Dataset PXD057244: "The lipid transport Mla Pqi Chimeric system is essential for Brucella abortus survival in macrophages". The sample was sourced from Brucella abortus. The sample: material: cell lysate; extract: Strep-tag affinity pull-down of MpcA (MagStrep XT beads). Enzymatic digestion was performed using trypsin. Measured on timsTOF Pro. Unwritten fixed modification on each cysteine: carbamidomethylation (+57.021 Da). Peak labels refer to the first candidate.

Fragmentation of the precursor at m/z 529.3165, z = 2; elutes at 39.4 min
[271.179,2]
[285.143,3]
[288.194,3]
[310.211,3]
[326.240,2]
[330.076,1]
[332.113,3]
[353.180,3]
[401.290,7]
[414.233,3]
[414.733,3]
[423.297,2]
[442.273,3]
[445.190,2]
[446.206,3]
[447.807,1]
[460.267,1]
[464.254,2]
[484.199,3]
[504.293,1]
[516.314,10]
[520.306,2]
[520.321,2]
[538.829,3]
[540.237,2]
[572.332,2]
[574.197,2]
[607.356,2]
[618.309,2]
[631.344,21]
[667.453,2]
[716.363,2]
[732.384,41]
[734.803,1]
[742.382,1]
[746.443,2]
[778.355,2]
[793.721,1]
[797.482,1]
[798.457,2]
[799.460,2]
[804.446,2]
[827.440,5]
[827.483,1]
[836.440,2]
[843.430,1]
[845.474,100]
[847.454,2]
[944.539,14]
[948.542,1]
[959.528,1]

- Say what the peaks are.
  401.290 (y3), 516.314 (y4), 631.344 (y5), 732.384 (y6), 845.474 (y7), 944.539 (y8), 326.240 (b3), 271.179 (y2-NH3), 414.233 (y7-H2O++), 414.733 (y7-NH3++), 464.254 (y8-NH3++), 520.306 (parent-H2O++), 445.190 (int LTDD)

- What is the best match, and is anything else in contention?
  LVLTDDLIR
Probability correct: 99%